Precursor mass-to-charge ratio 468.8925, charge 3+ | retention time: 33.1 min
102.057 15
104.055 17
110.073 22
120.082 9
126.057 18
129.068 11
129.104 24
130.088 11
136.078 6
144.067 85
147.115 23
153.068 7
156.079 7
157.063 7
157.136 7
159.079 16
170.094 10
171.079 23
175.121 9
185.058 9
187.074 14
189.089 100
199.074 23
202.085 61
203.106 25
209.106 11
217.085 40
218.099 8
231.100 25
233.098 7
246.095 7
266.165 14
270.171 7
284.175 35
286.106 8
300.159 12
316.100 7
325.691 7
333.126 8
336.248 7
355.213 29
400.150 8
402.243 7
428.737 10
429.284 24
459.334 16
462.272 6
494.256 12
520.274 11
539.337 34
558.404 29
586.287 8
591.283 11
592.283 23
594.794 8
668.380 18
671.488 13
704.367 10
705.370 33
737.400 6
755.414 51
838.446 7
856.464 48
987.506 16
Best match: DTANM[Oxidation]TSEALAHK
Match probability: 0.99
Mods: oxidation on M5; Elemental formula: C56H93N17O23S; Intensity explained: 48%; Bonds covered: 8 of 12; From protein: M3 family oligoendopeptidase (KII88_02230, A0AB35FXK4); Residues: 553-565; Organism: Leuconostoc gelidum; Residues the ladder does not order: D1-T2, A3-M5, A9-L10
Matched peaks:
189.09 → a2
755.41 → y7
856.46 → y8
217.09 → b2
284.18 → y2
539.34 → y5
355.21 → y3
129.10 → y1-H2O
199.07 → b2-H2O
147.12 → y1
110.07 → imm H
668.38 → y6
104.06 → imm M
102.06 → imm E
266.17 → y2-H2O
130.09 → y1-NH3
209.11 → int(AH)
428.74 → y8++
594.79 → y11++
586.29 → y11-NH3++
333.13 → int(ANM[Oxidation])
325.69 → y6-H2O++
270.17 → y5++
838.45 → y8-H2O
737.40 → y7-H2O

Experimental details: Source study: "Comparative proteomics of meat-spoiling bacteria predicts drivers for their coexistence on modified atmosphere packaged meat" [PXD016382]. Peptides were produced with trypsin as the protease. For these measurements the instrument was Q Exactive HF-X and fragmentation was done by HCD.